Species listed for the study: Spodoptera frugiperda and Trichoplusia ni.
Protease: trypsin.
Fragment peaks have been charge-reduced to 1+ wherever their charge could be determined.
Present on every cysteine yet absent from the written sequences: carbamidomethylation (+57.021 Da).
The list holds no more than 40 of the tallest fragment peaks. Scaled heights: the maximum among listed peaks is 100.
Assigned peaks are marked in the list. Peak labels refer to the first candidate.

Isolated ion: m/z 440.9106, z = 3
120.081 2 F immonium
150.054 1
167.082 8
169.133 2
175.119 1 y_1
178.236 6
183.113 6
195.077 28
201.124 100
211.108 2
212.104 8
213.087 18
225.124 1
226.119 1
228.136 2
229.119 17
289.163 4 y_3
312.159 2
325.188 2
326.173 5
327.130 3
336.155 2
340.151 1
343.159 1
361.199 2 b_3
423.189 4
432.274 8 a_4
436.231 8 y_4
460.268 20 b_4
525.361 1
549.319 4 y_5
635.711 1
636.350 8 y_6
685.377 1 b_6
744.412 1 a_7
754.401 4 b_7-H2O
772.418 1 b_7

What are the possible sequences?
RFGVPQSLFGGR - 99%

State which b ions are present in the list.
b3, b4, b6 and b7.

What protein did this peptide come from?
Uncharacterized protein LOC113494172 (LOC113494172, A0A7E5VJ06, Trichoplusia ni), residues 170 to 181.

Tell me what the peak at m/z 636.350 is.
m/z 636.350: y_6, the last 6 residues (SLFGGR), charge 1+.

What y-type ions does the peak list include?
y1, y3, y4, y5 and y6.